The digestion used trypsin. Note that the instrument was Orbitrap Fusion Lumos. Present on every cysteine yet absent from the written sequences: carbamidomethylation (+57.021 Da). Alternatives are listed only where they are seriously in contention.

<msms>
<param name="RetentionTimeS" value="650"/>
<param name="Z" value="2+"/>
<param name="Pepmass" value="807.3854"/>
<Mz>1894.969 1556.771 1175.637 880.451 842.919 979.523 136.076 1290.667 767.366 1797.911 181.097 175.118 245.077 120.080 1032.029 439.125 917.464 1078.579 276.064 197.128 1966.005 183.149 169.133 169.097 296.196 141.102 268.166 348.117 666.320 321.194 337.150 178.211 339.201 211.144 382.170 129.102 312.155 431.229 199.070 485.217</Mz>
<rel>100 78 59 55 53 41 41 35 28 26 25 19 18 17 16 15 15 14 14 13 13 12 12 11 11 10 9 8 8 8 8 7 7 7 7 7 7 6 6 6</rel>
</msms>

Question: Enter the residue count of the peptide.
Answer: Residues: 13.

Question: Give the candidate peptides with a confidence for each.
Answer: YCDPVVLTYQAER (confidence 99%)

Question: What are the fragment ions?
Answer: 136.076 is Imm-Y, 175.118 is y1, 296.196 is internal-PVV, 312.155 is internal-DPV, 439.125 is b3, 666.320 is y5, 767.366 is y6, 880.451 is y7, 979.523 is y8, 1078.579 is y9, 1175.637 is y10, 1290.667 is y11

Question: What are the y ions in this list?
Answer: y1, y5, y6, y7, y8, y9, y10 and y11.